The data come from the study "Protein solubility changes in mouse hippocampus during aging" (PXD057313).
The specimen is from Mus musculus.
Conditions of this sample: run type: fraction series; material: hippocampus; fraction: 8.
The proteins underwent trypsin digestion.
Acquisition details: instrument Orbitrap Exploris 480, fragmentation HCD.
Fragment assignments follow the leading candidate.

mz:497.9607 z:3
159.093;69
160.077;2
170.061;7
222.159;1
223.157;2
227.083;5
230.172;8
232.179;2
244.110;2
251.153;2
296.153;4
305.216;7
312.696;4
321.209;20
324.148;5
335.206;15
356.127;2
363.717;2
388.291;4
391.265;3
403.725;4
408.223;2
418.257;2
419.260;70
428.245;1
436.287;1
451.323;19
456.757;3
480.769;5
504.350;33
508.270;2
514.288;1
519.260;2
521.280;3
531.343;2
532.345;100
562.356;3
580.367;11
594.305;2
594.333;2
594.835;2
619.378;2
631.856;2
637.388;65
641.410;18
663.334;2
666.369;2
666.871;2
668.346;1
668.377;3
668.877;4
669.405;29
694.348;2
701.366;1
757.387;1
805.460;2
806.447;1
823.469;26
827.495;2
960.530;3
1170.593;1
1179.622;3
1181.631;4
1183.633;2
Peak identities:
  451.323 y_1 +K(tmtpro)
  580.367 y_2 +E
  637.388 y_3 +G
  823.469 y_4 +W
  960.530 y_5 +H
  480.769 y_5(2+)
  419.260 b_1 +(tmtpro)-N
  532.345 b_2 +L
  669.405 b_3 +H
  335.206 b_3(2+)
  428.245 b_4(2+) +W
  456.757 b_5(2+) +G
  521.280 b_6(2+) +E
  562.356 y_2-H2O
  619.378 y_3-H2O
  805.460 y_4-H2O
  806.447 y_4-NH3
  403.725 y_4-NH3(2+)
  391.265 a_1
  504.350 a_2
  641.410 a_3
  223.157 internal LH-CO
  244.110 internal WG
  251.153 internal LH
  296.153 internal HW-CO
  324.148 internal HW
  159.093 W immonium
  305.216 cleaved tag
First choice: (tmtpro)-NLHWGEK(tmtpro) (confidence 0.99)
Mods: a TMTpro tag on the N-terminus and a TMTpro tag on K7
Precursor mass error: +7.5 ppm
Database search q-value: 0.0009
Protein match: Mitochondrial outer membrane protein SLC25A46 (Slc25a46, Q9CQS4)
Position in protein: 54-60
Protein's organism: Mus musculus
Order not shown by the fragments: none